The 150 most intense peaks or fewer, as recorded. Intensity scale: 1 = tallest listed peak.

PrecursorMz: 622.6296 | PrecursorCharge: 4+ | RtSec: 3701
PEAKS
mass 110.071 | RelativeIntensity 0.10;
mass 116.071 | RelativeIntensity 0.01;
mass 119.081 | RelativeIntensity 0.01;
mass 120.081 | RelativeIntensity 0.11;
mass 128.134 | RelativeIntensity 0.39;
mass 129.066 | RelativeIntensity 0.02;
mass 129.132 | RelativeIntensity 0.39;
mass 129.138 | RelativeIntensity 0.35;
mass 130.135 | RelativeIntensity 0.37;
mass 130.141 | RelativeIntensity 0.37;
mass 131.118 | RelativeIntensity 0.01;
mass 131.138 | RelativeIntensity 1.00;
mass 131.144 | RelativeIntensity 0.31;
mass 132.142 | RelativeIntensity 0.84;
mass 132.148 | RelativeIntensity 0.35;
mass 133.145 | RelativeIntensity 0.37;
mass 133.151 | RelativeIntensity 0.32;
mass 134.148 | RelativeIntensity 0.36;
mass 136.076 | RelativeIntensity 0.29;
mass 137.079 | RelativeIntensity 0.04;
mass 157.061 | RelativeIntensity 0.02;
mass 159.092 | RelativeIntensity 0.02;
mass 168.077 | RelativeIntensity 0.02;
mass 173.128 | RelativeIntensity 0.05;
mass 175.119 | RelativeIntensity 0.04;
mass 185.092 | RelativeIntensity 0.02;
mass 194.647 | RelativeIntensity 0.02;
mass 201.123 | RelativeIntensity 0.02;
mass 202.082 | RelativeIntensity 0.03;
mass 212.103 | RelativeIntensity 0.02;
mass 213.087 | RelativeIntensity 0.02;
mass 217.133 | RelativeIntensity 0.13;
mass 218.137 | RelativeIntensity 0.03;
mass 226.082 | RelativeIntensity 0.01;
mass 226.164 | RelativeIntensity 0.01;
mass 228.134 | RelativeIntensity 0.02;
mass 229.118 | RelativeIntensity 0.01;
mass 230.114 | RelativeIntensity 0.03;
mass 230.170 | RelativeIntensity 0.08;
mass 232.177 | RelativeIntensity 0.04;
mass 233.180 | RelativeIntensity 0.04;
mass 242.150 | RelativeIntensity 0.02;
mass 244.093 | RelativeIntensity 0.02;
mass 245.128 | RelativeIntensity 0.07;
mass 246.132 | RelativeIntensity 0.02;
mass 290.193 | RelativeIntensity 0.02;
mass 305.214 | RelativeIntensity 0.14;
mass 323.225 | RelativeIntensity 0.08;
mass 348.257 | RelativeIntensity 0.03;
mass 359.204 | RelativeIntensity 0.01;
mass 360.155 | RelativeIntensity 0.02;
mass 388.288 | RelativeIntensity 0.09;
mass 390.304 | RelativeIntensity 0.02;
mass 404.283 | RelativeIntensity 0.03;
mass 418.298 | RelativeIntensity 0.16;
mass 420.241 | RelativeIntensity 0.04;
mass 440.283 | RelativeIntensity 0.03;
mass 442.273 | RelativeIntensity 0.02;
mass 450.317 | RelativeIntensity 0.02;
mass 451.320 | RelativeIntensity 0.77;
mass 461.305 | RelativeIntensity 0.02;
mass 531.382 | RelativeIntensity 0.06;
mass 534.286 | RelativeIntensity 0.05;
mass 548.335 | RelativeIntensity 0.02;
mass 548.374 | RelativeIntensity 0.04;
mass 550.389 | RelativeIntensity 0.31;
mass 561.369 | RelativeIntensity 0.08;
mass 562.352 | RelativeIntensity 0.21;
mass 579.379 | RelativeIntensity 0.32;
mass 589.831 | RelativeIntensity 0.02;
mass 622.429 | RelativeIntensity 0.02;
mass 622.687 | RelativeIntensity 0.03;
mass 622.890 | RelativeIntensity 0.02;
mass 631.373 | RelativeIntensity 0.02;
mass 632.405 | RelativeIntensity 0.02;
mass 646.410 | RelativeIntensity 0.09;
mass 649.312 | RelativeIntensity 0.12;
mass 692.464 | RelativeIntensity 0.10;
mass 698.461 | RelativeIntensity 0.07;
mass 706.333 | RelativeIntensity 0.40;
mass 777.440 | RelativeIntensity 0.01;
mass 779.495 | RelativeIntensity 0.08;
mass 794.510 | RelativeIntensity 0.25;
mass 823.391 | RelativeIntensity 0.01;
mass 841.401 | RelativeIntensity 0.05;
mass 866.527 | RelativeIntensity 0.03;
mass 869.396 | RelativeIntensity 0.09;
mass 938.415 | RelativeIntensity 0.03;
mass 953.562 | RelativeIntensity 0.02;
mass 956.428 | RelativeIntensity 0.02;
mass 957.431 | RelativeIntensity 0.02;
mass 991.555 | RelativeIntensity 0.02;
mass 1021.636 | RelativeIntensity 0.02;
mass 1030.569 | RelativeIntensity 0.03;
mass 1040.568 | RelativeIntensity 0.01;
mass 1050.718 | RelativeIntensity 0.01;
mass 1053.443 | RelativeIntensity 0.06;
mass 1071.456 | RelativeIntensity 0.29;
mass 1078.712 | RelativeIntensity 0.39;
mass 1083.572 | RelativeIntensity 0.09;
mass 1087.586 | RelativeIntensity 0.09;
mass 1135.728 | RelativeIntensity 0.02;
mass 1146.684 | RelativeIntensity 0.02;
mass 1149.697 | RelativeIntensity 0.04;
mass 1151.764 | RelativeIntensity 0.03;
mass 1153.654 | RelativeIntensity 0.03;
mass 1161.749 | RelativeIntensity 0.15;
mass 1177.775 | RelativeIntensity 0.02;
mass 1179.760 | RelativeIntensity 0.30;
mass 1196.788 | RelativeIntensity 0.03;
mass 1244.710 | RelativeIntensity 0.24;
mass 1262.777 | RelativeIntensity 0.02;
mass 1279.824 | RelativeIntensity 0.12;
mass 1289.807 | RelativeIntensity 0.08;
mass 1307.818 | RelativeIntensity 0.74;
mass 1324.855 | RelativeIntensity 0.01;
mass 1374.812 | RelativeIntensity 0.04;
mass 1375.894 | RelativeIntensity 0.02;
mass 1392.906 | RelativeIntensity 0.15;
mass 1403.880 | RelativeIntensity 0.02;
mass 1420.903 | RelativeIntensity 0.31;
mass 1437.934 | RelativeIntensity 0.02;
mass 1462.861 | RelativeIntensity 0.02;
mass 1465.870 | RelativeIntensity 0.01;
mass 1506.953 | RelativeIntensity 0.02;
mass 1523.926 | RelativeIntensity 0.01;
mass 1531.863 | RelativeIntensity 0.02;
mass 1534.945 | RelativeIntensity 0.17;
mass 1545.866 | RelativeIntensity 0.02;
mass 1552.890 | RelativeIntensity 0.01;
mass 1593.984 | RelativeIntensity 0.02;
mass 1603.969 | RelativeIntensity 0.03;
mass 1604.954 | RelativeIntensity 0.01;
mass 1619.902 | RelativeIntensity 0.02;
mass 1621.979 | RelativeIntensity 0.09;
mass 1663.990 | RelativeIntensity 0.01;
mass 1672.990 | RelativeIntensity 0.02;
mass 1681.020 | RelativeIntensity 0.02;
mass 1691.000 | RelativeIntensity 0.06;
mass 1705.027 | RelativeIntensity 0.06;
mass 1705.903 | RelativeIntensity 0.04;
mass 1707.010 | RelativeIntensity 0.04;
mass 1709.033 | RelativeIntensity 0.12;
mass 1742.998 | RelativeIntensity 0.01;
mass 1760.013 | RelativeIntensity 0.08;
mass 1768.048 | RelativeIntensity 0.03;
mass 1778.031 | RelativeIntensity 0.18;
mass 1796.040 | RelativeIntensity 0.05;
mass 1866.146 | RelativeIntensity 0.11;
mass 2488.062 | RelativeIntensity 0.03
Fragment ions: 451.32 = y1+ +K[TMTpro]; 226.16 = y1++; 579.38 = y2+ +Q; 290.19 = y2++; 692.46 = y3+ +L; 779.50 = y4+ +S; 866.53 = y5+ +S; 953.56 = y6+ +S; 418.30 = b1+ +[TMTpro]-I; 531.38 = b2+ +I; 646.41 = b3+ +D; 1078.71 = b4+ +K[TMTpro]; 1179.76 = b5+ +T; 1307.82 = b6+ +Q; 1420.90 = b7+ +L; 1534.95 = b8+ +N; 1621.98 = b9+ +S; 1796.04 = b11+ +SS; 561.37 = y2-H2O+; 562.35 = y2-NH3+; 1161.75 = b5-H2O+; 1289.81 = b6-H2O+; 1403.88 = b7-NH3+; 1603.97 = b9-H2O+; 1691.00 = b10-H2O+; 1778.03 = b11-H2O+; 390.30 = a1+; 1050.72 = a4+; 1151.76 = a5+; 1279.82 = a6+; 1392.91 = a7+; 1506.95 = a8+; 1593.98 = a9+; 1768.05 = a11+; 173.13 = int. SL-CO; 201.12 = int. SL; 202.08 = int. NS; 212.10 = int. TQ-H2O; 228.13 = int. LN; 229.12 = int. ID; 230.11 = int. TQ; 242.15 = int. QL; 548.34 = int. DK[TMTpro]; 777.44 = int. DK[TMTpro]TQ; 305.21 = cleaved tag; 128.13 = reporter ion; 129.13 = reporter ion; 129.14 = reporter ion; 130.14 = reporter ion; 130.14 = reporter ion; 131.14 = reporter ion; 131.14 = reporter ion; 132.14 = reporter ion; 132.15 = reporter ion; 133.15 = reporter ion; 133.15 = reporter ion; 134.15 = reporter ion
Assignment: [TMTpro]-IIDK[TMTpro]TQLNSSSLQK[TMTpro]
How sure: confident, 99%
Calculated monoisotopic mass: 2486.4890 Da; Precursor mass error: +0.1 ppm; Matched intensity: 68%; Bonds covered: 13 of 13; From protein: Serine/threonine-protein kinase MARK2 (Mark2, O08679); Position in protein: 83-96; Precursor neutral mass: 2486.489 Da; Order not fixed by the main ion series: none

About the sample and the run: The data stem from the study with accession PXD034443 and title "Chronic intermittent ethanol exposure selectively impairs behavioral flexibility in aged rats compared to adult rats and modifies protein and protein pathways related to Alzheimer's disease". Sample: Rattus norvegicus. Proteins were proteolysed with trypsin. Mass spectrometer: Q Exactive HF.